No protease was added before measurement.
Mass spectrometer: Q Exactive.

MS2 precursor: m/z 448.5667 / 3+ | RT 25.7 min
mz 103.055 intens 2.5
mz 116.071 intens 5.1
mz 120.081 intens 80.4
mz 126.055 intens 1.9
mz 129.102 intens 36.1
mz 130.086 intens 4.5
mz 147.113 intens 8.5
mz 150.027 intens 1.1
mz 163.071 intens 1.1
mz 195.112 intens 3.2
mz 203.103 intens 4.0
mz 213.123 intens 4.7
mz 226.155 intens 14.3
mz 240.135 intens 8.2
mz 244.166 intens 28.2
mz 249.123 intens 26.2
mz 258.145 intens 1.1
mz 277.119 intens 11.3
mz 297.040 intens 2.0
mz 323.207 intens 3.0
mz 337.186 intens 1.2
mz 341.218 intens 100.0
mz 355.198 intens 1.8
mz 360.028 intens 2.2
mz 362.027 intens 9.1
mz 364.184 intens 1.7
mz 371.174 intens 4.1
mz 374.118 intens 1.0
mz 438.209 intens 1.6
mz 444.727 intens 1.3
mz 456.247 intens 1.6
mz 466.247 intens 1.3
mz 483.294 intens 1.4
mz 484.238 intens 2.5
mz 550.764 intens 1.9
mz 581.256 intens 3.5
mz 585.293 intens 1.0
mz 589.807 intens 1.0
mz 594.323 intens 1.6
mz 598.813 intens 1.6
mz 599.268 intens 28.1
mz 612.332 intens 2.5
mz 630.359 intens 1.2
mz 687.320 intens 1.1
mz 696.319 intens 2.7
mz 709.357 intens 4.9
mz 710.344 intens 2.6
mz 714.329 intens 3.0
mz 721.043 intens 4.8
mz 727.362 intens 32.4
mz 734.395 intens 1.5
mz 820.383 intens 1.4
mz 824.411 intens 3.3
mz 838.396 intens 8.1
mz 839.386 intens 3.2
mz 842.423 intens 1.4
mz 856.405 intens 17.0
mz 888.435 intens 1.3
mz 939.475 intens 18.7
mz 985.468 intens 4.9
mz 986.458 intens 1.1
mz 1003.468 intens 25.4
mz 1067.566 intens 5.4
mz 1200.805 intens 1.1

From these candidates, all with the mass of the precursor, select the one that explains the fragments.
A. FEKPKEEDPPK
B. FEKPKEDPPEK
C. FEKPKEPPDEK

Candidate A, FEKPKEEDPPK. Count the b and y ions that match: 16 for A, 9 for B and 9 for C.

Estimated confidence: 99%
Fragment assignments:
341.218 y3
120.081 immonium F
129.102 y1-H2O
244.166 y2
599.268 int PKEED
249.123 a2
1003.468 b8
939.475 y8
226.155 y2-H2O
277.119 b2
147.113 y1
240.135 int EK-H2O
1067.566 y9
985.468 b8-H2O
130.086 y1-NH3
824.411 y7-H2O
195.112 int PP
714.329 y6
323.207 y3-H2O
696.319 y6-H2O
484.238 int PKEE
550.764 b9^2
355.198 int EKP
598.813 y10^2
456.247 y4
483.294 int EKPK
842.423 y7
444.727 b7^2
888.435 b7
337.186 int EKP-H2O
630.359 b5
986.458 b8-NH3
258.145 int EK
585.293 y5
374.118 int EED
589.807 y10-H2O^2